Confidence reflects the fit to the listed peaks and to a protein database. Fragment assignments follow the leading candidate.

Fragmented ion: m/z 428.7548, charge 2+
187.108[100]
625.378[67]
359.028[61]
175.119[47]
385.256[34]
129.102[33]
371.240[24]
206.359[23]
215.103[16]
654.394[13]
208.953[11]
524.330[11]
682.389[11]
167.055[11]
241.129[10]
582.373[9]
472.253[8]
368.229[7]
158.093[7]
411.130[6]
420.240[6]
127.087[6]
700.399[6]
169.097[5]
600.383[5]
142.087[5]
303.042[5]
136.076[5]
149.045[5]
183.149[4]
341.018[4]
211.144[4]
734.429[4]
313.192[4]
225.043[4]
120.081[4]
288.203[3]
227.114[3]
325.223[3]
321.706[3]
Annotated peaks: 175.119 y1+; 288.203 y2+; 385.256 y3+; 321.706 y5++; 371.240 y6++; 215.103 b2+; 472.253 b4+; 682.389 b6+; 158.093 y1-NH3+; 368.229 y3-NH3+; 524.330 y4-NH3+; 625.378 y5-NH3+; 313.192 y5-NH3++; 187.108 a2+; 654.394 a6+; 420.240 precursor-NH3++; 183.149 internal PL-CO; 211.144 internal PL
Possible identities: {"DVTRPLR": "98%"}
Modified residues: none | Theoretical neutral mass: 855.4926 Da | Protein's organism: Homo sapiens | Order not shown by the fragments: T3-R4

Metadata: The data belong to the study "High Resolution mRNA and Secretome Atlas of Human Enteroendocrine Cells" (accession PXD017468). Taxon: Homo sapiens. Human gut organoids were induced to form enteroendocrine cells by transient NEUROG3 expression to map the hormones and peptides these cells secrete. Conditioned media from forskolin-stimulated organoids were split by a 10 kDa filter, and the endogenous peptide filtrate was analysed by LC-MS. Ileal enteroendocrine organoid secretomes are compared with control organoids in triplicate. Recorded for this sample: material: organoid conditioned medium; treatment: forskolin; dose: 10 µM; time: 24 h secretion after 5 days differentiation; extract: 10 kDa filtrate, endogenous peptides. The proteins had been digested by trypsin. The mass spectrometer used was Q Exactive HF, with HCD as the fragmentation method.